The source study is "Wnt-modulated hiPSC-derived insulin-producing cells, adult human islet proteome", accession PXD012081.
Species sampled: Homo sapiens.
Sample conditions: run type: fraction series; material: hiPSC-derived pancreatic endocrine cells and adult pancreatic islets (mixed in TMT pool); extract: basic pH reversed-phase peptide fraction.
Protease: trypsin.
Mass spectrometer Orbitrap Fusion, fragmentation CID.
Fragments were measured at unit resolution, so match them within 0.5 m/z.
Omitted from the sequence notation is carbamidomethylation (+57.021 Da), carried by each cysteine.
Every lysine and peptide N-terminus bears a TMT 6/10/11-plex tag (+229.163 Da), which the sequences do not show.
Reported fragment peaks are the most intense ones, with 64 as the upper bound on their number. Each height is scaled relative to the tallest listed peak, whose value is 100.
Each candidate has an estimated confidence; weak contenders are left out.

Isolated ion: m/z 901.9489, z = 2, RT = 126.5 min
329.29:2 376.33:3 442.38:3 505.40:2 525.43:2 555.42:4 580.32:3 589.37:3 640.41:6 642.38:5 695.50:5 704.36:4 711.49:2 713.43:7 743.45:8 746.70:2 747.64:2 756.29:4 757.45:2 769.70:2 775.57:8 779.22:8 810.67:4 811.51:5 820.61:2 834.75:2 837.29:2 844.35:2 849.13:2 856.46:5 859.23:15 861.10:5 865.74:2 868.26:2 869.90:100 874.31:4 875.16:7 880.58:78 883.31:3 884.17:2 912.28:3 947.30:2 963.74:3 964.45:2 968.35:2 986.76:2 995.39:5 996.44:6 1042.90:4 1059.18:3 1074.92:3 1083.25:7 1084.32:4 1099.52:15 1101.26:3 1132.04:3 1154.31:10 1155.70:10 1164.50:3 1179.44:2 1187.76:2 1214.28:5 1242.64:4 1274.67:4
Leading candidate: none found
Neutral mass: 1801.883 Da